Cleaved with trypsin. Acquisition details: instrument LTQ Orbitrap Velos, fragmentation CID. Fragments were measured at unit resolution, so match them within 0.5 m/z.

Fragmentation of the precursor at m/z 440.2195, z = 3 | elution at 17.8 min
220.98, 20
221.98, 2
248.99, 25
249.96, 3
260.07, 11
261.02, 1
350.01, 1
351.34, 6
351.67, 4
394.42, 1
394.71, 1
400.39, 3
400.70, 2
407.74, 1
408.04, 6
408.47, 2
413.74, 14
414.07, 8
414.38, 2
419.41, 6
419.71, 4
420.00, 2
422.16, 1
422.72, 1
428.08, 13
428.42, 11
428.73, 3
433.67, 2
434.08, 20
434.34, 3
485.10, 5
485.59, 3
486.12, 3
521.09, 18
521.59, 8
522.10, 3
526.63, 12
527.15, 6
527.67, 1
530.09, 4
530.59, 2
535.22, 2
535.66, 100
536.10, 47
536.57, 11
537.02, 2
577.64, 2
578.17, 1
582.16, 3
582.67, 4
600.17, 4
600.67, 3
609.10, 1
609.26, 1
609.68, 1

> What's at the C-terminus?
Lysine (K)

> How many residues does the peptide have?
The peptide is 12 residues long.

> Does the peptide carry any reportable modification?
No, none.

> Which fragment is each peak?
mz,ion
220.98,a(2)
248.99,b(2)
260.07,y(2)
434.08,y(8)++
535.66,y(10)++

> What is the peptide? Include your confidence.
TFTCTAAHPELK, 0.98

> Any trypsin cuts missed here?
Zero missed sites.

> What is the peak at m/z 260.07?
Ion: y(2). m/z: 260.07. Corresponds to the last 2 residues (LK), charge 1+.

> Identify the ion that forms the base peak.
What appears at m/z 535.66 is y(10)++, namely the last 10 residues (TCTAAHPELK), charge 2+.